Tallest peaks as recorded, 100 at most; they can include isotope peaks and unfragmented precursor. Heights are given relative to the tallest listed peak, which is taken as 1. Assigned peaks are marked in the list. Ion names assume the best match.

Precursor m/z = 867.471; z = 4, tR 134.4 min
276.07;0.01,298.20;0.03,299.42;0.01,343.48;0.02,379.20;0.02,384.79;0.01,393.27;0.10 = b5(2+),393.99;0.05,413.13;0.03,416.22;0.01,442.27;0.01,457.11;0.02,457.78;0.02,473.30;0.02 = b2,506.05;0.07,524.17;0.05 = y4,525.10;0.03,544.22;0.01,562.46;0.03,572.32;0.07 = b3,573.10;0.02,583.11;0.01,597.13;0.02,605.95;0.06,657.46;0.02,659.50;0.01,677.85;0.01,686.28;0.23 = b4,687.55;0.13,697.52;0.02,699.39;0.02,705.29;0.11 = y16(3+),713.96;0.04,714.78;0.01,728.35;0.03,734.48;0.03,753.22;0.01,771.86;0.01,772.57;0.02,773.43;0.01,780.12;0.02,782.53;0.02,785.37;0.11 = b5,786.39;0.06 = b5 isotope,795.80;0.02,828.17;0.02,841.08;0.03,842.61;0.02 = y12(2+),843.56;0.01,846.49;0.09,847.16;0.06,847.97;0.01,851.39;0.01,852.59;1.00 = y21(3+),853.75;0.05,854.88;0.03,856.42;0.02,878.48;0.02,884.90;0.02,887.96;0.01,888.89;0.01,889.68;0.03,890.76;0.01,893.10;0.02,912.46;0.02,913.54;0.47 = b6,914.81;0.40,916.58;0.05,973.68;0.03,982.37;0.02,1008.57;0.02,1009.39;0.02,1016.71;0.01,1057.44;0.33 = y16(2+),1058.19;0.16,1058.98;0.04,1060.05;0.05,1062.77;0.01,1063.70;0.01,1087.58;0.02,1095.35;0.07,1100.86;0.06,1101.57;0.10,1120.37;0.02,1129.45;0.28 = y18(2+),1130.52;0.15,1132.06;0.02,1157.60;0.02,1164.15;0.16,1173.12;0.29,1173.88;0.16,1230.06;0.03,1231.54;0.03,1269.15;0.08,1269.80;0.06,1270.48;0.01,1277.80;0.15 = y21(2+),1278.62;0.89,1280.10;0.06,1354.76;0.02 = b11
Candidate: [+229.1629]-WGVNVQPLSGSPANFEVYNALLK[+229.1629]PHDR
Reliability: 99%
Molecular formula: C153[13C]8H246N40[15N]2O43 | Monoisotopic mass: 3465.8563 Da | Bonds covered: 9 of 26 | Protein match: Serine hydroxymethyltransferase (PAPYR_1430, M4QUY1) | Protein positions: 109-135

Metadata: Taxon: Paratrimastix pyriformis. Sample conditions: material: cells; tmt channels: differential centrifugation subcellular fractions (LOPIT). The protease here was trypsin. Precursors were fragmented using CID; instrument: Orbitrap Fusion. Expect fragment mass errors of up to 0.5 m/z.